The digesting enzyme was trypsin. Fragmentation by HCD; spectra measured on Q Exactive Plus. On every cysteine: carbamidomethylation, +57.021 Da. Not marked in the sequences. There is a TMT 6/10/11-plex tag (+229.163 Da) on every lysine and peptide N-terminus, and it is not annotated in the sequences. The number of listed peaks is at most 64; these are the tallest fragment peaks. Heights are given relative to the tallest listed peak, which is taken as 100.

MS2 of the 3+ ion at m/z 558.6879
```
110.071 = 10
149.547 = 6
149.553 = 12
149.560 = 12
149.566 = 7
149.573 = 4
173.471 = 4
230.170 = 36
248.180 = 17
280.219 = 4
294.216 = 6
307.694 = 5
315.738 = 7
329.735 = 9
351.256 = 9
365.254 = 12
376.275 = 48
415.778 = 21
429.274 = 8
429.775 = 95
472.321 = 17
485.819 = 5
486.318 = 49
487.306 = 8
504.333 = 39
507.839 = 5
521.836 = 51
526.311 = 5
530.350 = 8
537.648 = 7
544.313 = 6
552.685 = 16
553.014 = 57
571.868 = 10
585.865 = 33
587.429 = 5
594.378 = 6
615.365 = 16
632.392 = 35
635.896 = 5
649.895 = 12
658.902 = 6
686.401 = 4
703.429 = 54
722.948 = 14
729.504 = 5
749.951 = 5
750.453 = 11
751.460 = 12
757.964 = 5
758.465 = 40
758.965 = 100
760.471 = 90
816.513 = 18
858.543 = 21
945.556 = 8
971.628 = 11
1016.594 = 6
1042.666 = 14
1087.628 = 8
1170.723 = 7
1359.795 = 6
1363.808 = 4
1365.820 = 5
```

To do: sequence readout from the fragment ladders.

The precursor's neutral mass is 1673.042 Da, given m/z 558.6879 and charge 3+.

From the C-terminus, the y series, with water plus one proton (19.018) as its origin:
y1 376.275: +357.257 = K(+229.16)
y2 504.333: +128.058 = Q
y3 632.392: +128.059 = Q
y4 703.429: +71.037 = A
y5 816.513: +113.084 = L/I
y6 945.556: +129.043 = E
y7 1016.594: +71.038 = A
y8 1087.628: +71.034 = A
Subtract the last y ion from the whole peptide (MH+): 586.42 = K(+229.16) with the terminal +229.16

The b ladder begins at 1.007 (a proton) and is read from the N-terminus:
b1 587.429: +586.422 = K(+229.16) with the terminal +229.16
b3 729.504: +142.075 = a gap consistent with A + A
b4 858.543: +129.039 = E
b5 971.628: +113.085 = L/I
b6 1042.666: +71.038 = A
b7 1170.723: +128.057 = Q
Step from the final b ion to the whole peptide (MH+ - H2O): 485.32 = maybe K(+229.16) + Q; order not shown

Peptide match KAAEIAQQK; calc. mass 1673.044 Da. The masses do not tell L from I, so that choice is not read from the ladders.

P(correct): 99%
Peaks accounted for:
mz,ion
376.28,y1+
504.33,y2+
632.39,y3+
703.43,y4+
816.51,y5+
945.56,y6+
1016.59,y7+
1087.63,y8+
544.31,y8++
587.43,b1+
294.22,b1++
329.74,b2++
729.50,b3+
365.25,b3++
858.54,b4+
429.78,b4++
971.63,b5+
486.32,b5++
1042.67,b6+
521.84,b6++
1170.72,b7+
585.87,b7++
649.90,b8++
487.31,y2-NH3+
615.37,y3-NH3+
686.40,y4-NH3+
552.69,precursor-H2O+++
553.01,precursor-NH3+++
230.17,cleaved tag